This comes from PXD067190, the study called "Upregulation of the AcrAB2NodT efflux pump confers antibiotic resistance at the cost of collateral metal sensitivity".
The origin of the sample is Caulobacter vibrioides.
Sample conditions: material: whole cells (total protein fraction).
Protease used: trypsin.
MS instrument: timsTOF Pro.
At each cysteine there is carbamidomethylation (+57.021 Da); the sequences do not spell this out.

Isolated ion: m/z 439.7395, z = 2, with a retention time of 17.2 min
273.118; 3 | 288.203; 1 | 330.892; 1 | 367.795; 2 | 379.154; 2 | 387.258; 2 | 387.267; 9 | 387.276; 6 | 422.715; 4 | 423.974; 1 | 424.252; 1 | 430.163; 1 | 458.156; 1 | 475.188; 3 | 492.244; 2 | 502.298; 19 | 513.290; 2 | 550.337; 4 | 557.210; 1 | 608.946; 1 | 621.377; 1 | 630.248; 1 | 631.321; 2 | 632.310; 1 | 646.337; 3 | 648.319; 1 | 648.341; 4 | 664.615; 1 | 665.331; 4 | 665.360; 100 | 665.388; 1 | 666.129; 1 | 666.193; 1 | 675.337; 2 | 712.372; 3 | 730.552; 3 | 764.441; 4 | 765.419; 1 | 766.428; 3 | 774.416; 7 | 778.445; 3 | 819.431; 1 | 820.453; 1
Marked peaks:
ion	m/z
y5	665.360
y4	502.298
y3	387.276
y5-NH3	648.341
y6	764.441
b4-NH3	475.188
y2	288.203
Hits: {"NVYDVLR": 0.99}
PTMs: none; Theoretical neutral mass: 877.4658 Da; Mass error: -1.5 ppm; Cleavages seen: 5 of 6; From protein: Large ribosomal subunit protein uL4 (rplD, Q9A8V2); Location: 182-188; Measured neutral mass: 877.464 Da; Specificity: one end was not made by the enzyme; Order not fixed by the main ion series: L6-R7